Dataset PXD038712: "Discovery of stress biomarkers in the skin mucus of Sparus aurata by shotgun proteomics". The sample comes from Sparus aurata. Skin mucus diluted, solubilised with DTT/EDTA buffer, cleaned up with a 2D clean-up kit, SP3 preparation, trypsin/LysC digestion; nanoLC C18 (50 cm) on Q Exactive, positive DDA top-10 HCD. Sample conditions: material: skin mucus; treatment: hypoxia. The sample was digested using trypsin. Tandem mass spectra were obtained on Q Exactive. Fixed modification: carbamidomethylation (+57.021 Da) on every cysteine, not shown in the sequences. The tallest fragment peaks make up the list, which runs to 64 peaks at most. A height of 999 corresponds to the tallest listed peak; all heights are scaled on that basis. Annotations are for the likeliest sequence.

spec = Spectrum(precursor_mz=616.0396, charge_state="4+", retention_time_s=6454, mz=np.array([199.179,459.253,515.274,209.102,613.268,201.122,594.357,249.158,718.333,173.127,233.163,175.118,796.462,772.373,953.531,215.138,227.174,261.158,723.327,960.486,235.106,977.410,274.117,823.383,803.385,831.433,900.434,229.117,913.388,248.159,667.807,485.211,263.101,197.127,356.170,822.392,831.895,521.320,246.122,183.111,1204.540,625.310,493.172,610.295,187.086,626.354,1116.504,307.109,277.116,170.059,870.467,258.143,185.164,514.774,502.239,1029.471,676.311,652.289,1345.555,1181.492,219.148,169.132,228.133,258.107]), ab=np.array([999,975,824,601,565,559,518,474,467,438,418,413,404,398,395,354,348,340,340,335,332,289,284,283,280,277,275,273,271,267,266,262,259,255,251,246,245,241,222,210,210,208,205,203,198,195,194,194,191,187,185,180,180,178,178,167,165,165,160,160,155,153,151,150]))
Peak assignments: y2 +TK at 248.159 | y4 +PN at 459.253 | y8 at 960.486 | y10 2+ +CV at 610.295 | y11 2+ +D at 667.807 | y12 2+ +T at 718.333 | y14 2+ +GL at 803.385 | y15 2+ +G at 831.895 | b2 +AH at 209.102 | b3 +F at 356.170 | b4 +E at 485.211 | b5 +Q at 613.268 | b8 +WGG at 913.388 | y15-NH3 2+ at 823.383 | internal GGL at 228.133 | internal VMRD at 502.239
Leading candidate: AHFEQWGGLTDCVVMRDPNTK
Confidence: firm
Error: -0.9 ppm; Bond coverage: 13 of 20; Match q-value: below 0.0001; Observed mass: 2460.129 Da; Residues whose order the peaks leave open: A1-H2, C12-V13, V14-D17, P18-N19, T20-K21